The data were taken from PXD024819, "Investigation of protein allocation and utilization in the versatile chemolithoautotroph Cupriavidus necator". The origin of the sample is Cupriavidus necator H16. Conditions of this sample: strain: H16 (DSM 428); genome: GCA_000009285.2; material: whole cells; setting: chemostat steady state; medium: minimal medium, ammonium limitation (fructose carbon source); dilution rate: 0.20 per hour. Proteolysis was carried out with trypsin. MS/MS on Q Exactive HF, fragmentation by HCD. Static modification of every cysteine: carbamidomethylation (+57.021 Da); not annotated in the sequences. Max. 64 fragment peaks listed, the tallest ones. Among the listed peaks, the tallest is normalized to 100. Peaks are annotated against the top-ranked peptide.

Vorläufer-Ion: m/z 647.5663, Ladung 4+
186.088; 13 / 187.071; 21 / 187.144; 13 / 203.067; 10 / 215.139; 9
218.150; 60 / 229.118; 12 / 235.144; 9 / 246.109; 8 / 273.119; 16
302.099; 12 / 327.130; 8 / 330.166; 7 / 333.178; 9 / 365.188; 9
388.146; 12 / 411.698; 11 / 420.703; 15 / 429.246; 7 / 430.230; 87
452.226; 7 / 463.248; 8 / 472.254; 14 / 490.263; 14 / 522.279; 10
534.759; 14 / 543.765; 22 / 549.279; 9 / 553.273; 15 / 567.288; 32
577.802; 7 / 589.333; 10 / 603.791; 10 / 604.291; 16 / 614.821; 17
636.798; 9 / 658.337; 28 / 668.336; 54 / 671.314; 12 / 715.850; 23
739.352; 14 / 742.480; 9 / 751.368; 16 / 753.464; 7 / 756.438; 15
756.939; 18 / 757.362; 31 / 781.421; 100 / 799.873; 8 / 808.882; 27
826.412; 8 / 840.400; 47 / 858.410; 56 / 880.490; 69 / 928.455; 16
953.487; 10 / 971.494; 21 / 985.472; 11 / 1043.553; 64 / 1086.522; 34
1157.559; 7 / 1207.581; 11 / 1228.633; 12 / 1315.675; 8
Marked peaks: y2 +AK 218.150; y3 +N(+0.98) 333.178; y4 +P 430.230; y5 +H 567.288; y6 +T 668.336; y7 +L 781.421; y8 +V 880.490; y9 +Y 1043.553; y9++ 522.279; y11 +GQ 1228.633; y11++ 614.821; y12 +S 1315.675; y12++ 658.337; y13++ +D 715.850; y14++ +A 751.368; y15++ +D 808.882; b3 +TGS 246.109; b6 +GIH 553.273; b8 +GF 757.362; b9 +T 858.410; b10 +L 971.494; b11 +D 1086.522; b11++ 543.765; b12 +A 1157.559; b13++ +D 636.798; y10-NH3++ 577.802; y15-H2O++ 799.873; b8-H2O 739.352; b9-H2O 840.400; b9-H2O++ 420.703; b10-H2O 953.487; b11-H2O++ 534.759; b14-H2O++ 671.314; internal-GQ 186.088; internal-DA 187.071; internal-TL-CO 187.144; internal-DS 203.067; internal-TL 215.139; internal-LD 229.118; internal-SGQ 273.119; internal-DAD 302.099; internal-TLD 330.166; internal-DSGQ 388.146
Peptide call: TGSGIHGFTLDADSGQYVLTHPN(+0.98)AK
Confidence: very high
Other contenders: -
Chemical formula: C113H171N31O39; Calculated monoisotopic mass: 2586.2350 Da; Bond coverage: 17 of 24; Protein: fructose-bisphosphatase (PHG027, Q7WXT9); Position in protein: 177-201; Observed mass: 2586.236 Da; Residues the ladder does not order: T1-S3, G4-H6, G7-F8, G15-Q16, A24-K25